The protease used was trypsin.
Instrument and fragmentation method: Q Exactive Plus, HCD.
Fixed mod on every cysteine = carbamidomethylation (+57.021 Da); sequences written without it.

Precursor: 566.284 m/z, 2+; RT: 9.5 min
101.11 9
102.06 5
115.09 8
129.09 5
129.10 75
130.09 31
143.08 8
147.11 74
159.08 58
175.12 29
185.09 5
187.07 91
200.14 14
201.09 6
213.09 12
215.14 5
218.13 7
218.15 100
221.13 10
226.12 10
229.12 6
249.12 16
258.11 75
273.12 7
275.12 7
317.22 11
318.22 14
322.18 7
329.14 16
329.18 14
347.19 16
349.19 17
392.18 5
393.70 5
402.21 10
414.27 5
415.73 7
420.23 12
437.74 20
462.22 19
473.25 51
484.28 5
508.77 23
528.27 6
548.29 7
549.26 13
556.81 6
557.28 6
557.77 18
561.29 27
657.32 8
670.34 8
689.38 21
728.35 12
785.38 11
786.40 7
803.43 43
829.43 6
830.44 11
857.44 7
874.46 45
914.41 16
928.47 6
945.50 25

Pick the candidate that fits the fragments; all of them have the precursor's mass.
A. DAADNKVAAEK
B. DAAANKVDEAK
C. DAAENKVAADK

B.

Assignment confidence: confident
Peak assignments: immonium K at 101.11, immonium E at 102.06, internal AA-CO at 115.09, y_1-H2O at 129.10, y_1-NH3 at 130.09, internal AA at 143.08, y_1 at 147.11, a_2 at 159.08, b_2 at 187.07, y_2-H2O at 200.14, internal EA at 201.09, y_2 at 218.15, b_3 at 258.11, b_4 at 329.14, y_3-H2O at 329.18, y_3 at 347.19, y_7-NH3 2+ at 393.70, y_7 2+ at 402.21, y_8 2+ at 437.74, y_4 at 462.22, y_9 2+ at 473.25, y_10 2+ at 508.77, parent-H2O 2+ at 557.28, parent-NH3 2+ at 557.77, y_5 at 561.29, b_7 at 670.34, y_6 at 689.38, b_8 at 785.38, y_7-NH3 at 786.40, y_7 at 803.43, y_8-NH3 at 857.44, y_8 at 874.46, b_9 at 914.41, y_9-NH3 at 928.47, y_9 at 945.50